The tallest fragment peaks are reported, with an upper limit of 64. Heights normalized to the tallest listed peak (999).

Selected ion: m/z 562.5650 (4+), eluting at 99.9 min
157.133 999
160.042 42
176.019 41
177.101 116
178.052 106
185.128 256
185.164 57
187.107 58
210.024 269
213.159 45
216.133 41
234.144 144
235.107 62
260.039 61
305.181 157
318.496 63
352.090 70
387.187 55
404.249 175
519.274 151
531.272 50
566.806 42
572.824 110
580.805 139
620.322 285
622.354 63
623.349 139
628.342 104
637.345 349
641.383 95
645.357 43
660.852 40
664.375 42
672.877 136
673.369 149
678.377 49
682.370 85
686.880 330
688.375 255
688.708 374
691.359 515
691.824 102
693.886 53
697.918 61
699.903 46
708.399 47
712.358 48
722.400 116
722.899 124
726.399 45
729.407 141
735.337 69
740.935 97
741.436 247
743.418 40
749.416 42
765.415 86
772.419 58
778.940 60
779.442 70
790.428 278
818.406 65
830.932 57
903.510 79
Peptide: AIEAFREGKKDVLVATDVASK 99%
Monoisotopic mass: 2246.2270 Da
Intensity explained: 48%
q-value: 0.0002
Measured neutral mass: 2246.231 Da
Stretches of unproven order: A1-I2, A4-R6, E7-K9, K10-V12, S20-K21
Assignments: a2 = 157.133 | b2 = 185.128 | int(VL-CO) = 185.164 | int(VL) = 213.159 | y2-H2O = 216.133 | y2 = 234.144 | y3 = 305.181 | int(VATD) = 387.187 | y4 = 404.249 | y5 = 519.274 | y6 = 620.322 | y12 2+ = 623.349 | y18 3+ = 645.357 | b6 = 688.375 | y7 = 691.359 | b13 2+ = 729.407 | y8-H2O = 772.419 | b14 2+ = 778.940 | b14 2+ M+1 = 779.442 | y8 = 790.428 | y9 = 903.510

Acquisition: The study covers Homo sapiens and Mus musculus. For digestion, trypsin was used. MS used: Q Exactive.